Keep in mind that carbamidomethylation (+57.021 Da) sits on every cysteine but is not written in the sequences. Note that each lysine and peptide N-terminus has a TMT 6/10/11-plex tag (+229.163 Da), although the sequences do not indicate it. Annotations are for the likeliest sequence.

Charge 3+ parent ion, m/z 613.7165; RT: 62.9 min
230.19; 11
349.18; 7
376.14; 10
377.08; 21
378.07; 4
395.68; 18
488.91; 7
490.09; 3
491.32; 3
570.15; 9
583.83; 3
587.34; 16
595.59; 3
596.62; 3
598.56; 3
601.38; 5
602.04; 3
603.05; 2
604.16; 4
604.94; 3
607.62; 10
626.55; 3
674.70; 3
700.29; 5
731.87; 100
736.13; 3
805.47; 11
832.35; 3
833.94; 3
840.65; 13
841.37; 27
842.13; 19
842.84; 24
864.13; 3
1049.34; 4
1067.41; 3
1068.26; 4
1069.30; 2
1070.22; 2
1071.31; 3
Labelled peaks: 376.14: y1 +K; 395.68: y3++ +GK; 488.91: y5++ +GE; 570.15: y6++ +Y; 731.87: y9++ +PLI; 377.08: b1 +F; 587.34: b3 +PL; 700.29: b4 +I; 1049.34: b7 +YGE; 349.18: a1; 607.62: precursor-H2O+++; 378.07: b1 M+1
Best candidate: FPLIYGEGKK
Confidence: secure, 99%
Also possible: none in contention
Modified residues: only the fixed ones
Molecular formula: C80[13C]12H146N15[15N]3O20
Monoisotopic mass: 1838.1274 Da
Precursor mass error: +0.1 ppm
Share of listed intensity explained: 55%
Cleavages seen: 6 of 9
From protein: Protein phosphatase 1H (Ppm1h, Q3UYC0)
Precursor neutral mass: 1838.128 Da
Residues whose order the peaks leave open: P2-L3, G6-E7, G8-K9

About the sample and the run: Sample: Mus musculus. enzyme=trypsin. The technique used to fragment the peptides was CID. Low-resolution MS/MS; allow 0.5 m/z on fragment masses.